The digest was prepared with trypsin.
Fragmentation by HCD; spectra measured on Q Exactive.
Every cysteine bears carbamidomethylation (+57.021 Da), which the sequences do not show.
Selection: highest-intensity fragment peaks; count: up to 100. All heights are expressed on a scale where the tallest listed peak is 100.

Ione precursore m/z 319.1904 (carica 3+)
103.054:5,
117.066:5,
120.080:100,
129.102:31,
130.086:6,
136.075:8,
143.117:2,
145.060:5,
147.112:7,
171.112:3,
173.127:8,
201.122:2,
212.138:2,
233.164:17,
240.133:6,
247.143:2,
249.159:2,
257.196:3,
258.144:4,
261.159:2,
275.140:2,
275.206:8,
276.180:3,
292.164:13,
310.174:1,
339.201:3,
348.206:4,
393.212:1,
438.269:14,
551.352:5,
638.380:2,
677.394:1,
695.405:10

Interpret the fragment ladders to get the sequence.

The precursor appears at m/z 319.1904 with charge 3+; its neutral mass is 954.549 Da.

Starting from water plus a proton (19.018), the y series reads from the C-terminus:
y1 147.112: +128.094 = K
y2 275.206: +128.094 = K
y3 438.269: +163.063 = Y
y4 551.352: +113.083 = L/I
y5 638.380: +87.028 = S
y6 695.405: +57.025 = G
From the last y ion up to MH+: 260.15 = a gap, perhaps F + L/I

These singly charged ions give only part of the sequence: [gap 260.15]GSLYKK. L stands for leucine or isoleucine, which have the same mass.

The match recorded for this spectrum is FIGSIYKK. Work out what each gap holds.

Gap 260.15 -> FI (260.152)
Total: 954.554 Da calculated, 954.549 Da from the precursor.

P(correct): 0.99
Peak labels: {"117.066": "int(GS-CO)", "120.080": "imm. F", "129.102": "y1-H2O", "130.086": "y1-NH3", "136.075": "imm. Y", "143.117": "int(IG-CO)", "145.060": "int(GS)", "147.112": "y1", "171.112": "int(IG)", "173.127": "int(SI-CO)", "201.122": "int(SI)", "233.164": "a2", "240.133": "int(IGS-H2O)", "257.196": "y2-H2O", "258.144": "int(IGS)", "261.159": "b2", "275.206": "y2", "276.180": "y4²⁺", "292.164": "int(YK)", "339.201": "y6-H2O²⁺", "348.206": "y6²⁺", "438.269": "y3", "551.352": "y4", "638.380": "y5", "677.394": "y6-H2O", "695.405": "y6"}